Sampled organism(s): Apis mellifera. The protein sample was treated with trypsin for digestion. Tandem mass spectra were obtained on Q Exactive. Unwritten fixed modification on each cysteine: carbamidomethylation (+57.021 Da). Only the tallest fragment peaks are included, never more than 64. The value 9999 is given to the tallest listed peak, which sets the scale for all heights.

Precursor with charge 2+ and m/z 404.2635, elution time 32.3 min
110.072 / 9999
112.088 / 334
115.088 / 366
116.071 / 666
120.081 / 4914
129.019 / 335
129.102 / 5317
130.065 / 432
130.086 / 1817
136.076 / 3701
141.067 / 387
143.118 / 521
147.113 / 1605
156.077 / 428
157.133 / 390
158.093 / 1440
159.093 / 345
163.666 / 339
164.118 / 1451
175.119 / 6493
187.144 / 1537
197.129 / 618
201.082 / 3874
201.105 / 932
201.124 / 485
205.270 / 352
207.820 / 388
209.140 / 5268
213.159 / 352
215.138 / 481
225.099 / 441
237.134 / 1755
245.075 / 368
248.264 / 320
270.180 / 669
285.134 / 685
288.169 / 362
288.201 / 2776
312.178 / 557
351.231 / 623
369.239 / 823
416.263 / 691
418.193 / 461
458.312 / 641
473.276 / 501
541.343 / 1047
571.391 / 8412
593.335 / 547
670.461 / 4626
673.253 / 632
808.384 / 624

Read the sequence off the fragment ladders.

The precursor's neutral mass is 806.512 Da, given m/z 404.2635 and charge 2+.

Here is the y series, read from the C-terminus and starting from water plus a proton (19.018):
y1 175.119: +156.101 = R
y2 288.201: +113.082 = L/I
y4 458.312: +170.111 = a gap that may be A + V, or G + L/I (this step gives no order)
y5 571.391: +113.079 = L/I
y6 670.461: +99.070 = V
Interval from the last y ion to the full peptide (MH+): 137.06 = H

That gives HVL{170.111}LR; these steps do not settle the rest. L = Leu or Ile.

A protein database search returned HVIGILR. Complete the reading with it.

170.111: GI, 170.106 by calculation
Calculated mass 806.513 Da; observed 806.512 Da.

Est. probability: 0.98
Assignments:
* 110.072 = imm H
* 112.088 = imm R-NH3
* 158.093 = y1-NH3
* 175.119 = y1
* 209.140 = a2
* 213.159 = internal VI
* 237.134 = b2
* 270.180 = internal VIG
* 288.201 = y2
* 458.312 = y4
* 571.391 = y5
* 670.461 = y6